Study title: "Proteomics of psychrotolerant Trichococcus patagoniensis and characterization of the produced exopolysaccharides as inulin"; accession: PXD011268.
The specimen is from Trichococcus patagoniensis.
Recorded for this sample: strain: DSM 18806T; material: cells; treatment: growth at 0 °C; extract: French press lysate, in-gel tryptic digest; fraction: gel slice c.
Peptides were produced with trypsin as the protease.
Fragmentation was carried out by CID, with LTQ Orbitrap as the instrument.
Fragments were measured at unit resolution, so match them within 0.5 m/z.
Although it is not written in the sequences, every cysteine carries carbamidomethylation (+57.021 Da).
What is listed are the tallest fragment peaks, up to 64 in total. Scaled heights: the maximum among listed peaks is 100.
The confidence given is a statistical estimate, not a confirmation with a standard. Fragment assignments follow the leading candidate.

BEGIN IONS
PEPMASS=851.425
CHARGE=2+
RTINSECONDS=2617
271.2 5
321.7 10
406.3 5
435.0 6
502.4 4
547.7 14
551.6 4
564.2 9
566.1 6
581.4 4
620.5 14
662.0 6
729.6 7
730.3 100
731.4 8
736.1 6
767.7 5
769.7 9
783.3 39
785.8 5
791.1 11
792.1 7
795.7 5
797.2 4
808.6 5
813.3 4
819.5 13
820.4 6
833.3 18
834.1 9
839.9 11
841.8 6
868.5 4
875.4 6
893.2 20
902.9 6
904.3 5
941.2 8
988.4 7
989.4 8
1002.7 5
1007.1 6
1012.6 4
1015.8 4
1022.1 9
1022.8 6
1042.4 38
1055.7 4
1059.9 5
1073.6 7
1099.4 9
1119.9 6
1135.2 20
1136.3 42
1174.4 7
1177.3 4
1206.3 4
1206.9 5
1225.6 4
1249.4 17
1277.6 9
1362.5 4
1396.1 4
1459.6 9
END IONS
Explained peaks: [(564.2, "y(4)"), (566.1, "b(5)"), (730.3, "y(12)²⁺"), (893.2, "y(7)"), (1022.1, "y(8)"), (1136.3, "y(9)"), (1249.4, "y(10)"), (1362.5, "y(11)"), (1459.6, "y(12)")]
Candidates, best first:
- ELPLLNESLEEEMR | near certain, 99%
PTMs: none
Formula: C72H120N18O27S
Calculated mass: 1700.8291 Da
Intensity explained: 33%
Bond coverage: 7 of 13
Protein match: Chorismate synthase (aroC, A0A2T5IN05)
Species: Trichococcus patagoniensis
Observed mass: 1700.835 Da